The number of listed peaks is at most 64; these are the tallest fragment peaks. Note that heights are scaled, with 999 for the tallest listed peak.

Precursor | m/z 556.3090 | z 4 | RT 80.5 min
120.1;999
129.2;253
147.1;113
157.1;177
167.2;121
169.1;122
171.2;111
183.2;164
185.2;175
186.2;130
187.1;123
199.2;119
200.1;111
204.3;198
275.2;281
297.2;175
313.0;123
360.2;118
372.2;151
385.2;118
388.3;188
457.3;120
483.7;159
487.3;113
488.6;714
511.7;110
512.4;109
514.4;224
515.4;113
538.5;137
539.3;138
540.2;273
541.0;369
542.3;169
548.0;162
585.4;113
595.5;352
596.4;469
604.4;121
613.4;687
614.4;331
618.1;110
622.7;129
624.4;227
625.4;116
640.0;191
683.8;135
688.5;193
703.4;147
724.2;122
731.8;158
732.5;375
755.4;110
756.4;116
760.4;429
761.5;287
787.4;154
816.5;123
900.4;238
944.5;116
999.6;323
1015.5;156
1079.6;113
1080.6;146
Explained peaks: y1 +K (147.1) | y2 +G (204.3) | y3 +A (275.2) | y4 +I (388.3) | y5 +V (487.3) | y6 +H (624.4) | y7 +M (755.4) | y11 (1079.6) | y12^2 +Q (604.4) | y13^2 +A (640.0) | y15^3 +PS (488.6) | b5 (514.4) | b6 +V (613.4) | b7 +F (760.4) | b9 +PS (944.5) | b10 +A (1015.5) | b6-NH3 (596.4) | a6 (585.4) | imm F (120.1) | b6 isotope (614.4) | y6 isotope (625.4)
Putative peptide: KLNSAVFPSAQGGPLMHVIAGK (0.99)
PTMs: none
Elemental formula: C100H164N28O27S
Precursor error: +1.2 ppm
Explained intensity: 45%
Cleavages seen: 13 of 21
Neutral mass: 2221.207 Da
Order not fixed by the main ion series: K1-A5, P8-S9, G12-L15

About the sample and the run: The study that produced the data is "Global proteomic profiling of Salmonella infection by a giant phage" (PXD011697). The biological material was derived from Salmonella phage SPN3US. Experimental condition: material: cells; medium: M9CA medium with glucose. Protease used: trypsin. The measurements were made on Orbitrap Fusion Lumos. Low-resolution MS/MS; allow 0.5 m/z on fragment masses.